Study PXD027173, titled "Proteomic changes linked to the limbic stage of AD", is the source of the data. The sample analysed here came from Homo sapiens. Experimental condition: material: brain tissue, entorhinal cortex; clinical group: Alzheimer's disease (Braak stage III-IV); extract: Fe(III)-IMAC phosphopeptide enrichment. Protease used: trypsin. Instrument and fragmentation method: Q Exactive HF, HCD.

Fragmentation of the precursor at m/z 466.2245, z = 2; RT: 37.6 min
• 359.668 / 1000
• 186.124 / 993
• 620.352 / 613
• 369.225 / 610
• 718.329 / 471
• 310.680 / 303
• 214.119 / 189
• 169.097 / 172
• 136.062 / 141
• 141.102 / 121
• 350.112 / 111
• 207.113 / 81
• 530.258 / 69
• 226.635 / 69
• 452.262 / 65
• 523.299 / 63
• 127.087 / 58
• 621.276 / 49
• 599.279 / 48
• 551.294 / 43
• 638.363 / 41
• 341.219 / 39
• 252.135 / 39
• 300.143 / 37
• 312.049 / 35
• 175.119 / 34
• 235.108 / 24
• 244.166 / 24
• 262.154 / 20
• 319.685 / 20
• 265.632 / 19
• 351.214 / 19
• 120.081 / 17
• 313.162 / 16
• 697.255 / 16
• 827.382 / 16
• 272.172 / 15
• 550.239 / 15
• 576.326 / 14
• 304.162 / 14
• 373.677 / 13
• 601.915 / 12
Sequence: NVPAT(+79.97)PPR - secure
Modifications: phosphorylation on T5
Elemental formula: C37H63N12O14P
Calculated monoisotopic mass: 930.4324 Da
Intensity explained: 86%
Bonds covered: 6 of 7
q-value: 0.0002
Precursor neutral mass: 930.434 Da
Annotated peaks: 141.102 (int. PA-CO), 169.097 (int. PA), 175.119 (y1), 186.124 (a2), 214.119 (b2), 226.635 (y4-H3PO4²⁺), 262.154 (y5-H3PO4²⁺), 272.172 (y2), 310.680 (y6-H3PO4²⁺), 350.112 (int. PAT(+79.97)), 351.214 (y3-H2O), 359.668 (y6²⁺), 369.225 (y3), 452.262 (y4-H3PO4), 523.299 (y5-H3PO4), 550.239 (y4), 620.352 (y6-H3PO4), 621.276 (y5), 718.329 (y6)